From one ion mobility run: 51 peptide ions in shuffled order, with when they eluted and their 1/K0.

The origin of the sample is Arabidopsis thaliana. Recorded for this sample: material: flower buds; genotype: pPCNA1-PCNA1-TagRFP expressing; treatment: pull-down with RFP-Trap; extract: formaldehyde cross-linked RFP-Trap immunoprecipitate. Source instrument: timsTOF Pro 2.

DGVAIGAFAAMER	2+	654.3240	56.8	0.949
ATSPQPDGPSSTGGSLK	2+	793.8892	13.9	1.017
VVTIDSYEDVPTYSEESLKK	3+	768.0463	44.2	0.991
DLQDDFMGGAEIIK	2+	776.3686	63.3	1.026
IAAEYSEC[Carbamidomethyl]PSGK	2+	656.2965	14.0	0.920
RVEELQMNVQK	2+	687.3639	19.8	0.984
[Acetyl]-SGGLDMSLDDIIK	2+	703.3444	73.2	1.010
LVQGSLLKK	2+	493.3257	18.3	0.886
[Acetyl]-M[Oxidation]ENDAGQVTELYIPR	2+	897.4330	54.3	1.110
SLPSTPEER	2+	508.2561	15.0	0.823
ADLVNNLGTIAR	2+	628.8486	44.3	0.940
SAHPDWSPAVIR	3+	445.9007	32.3	0.768
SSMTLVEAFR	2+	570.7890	51.0	0.873
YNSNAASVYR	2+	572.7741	14.3	0.865
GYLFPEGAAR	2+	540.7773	36.5	0.862
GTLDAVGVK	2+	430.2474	21.8	0.783
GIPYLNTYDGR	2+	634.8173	42.4	0.912
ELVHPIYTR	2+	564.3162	23.3	0.914
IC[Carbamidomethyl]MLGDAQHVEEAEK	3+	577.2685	28.8	0.868
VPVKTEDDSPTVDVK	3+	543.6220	17.8	0.812
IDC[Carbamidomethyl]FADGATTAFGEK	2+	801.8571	39.6	1.038
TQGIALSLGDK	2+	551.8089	36.7	0.873
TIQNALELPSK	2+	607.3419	37.6	0.912
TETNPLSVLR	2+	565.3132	47.3	0.876
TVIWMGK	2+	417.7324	35.0	0.763
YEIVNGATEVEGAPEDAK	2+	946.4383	31.8	1.126
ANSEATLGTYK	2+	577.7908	16.2	0.874
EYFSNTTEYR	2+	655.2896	21.4	0.942
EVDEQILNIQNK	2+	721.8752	37.5	0.989
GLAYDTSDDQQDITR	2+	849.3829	22.2	1.075
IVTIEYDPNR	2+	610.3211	31.0	0.903
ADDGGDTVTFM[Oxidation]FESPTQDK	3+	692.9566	45.1	0.853
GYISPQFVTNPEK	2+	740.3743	40.3	1.041
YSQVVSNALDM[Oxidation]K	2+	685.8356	25.5	0.978
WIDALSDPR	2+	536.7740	39.1	0.885
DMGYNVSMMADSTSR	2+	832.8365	38.9	1.042
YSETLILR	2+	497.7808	36.8	0.846
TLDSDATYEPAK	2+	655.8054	16.5	0.955
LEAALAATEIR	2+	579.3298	37.6	0.890
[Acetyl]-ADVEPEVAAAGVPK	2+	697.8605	43.4	1.062
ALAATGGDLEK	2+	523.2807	17.2	0.864
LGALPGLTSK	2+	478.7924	38.2	0.805
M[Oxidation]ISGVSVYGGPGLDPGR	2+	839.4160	42.1	1.054
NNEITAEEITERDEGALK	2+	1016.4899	32.8	1.210
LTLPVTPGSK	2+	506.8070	37.4	0.830
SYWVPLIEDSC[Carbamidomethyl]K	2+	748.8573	62.5	0.986
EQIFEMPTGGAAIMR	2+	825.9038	61.4	1.063
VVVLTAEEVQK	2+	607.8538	30.0	0.919
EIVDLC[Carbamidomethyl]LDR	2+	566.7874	45.2	0.894
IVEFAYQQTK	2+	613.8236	29.1	0.908
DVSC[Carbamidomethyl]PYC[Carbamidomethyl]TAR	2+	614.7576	14.8	0.882